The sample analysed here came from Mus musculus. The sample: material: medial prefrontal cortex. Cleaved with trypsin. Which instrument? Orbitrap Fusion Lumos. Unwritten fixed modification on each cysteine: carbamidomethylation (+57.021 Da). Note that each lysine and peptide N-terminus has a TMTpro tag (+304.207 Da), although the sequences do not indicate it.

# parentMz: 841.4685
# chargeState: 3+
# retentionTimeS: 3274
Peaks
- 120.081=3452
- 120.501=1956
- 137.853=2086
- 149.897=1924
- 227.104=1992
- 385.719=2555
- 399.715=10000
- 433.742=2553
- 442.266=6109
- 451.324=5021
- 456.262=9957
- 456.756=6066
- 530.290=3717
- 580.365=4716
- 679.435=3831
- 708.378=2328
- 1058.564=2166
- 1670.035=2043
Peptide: HQNNIFIEDISDIVEK
ID confidence: 0.99
Modifications: only the fixed ones | Formula: C100[13C]14H182N24[15N]4O35 | Calculated monoisotopic mass: 2521.3673 Da | Error: +6.5 ppm | Bond coverage: 8 of 15 | Order not shown by the fragments: Q2-N4, I7-D9, I10-I13
Peak identities:
- b4 2+, 399.715
- b5 2+, 456.262
- b1, 442.266
- y1, 451.324
- y2, 580.365
- y3, 679.435
- immonium F, 120.081
- b9 2+, 708.378
- b6, 1058.564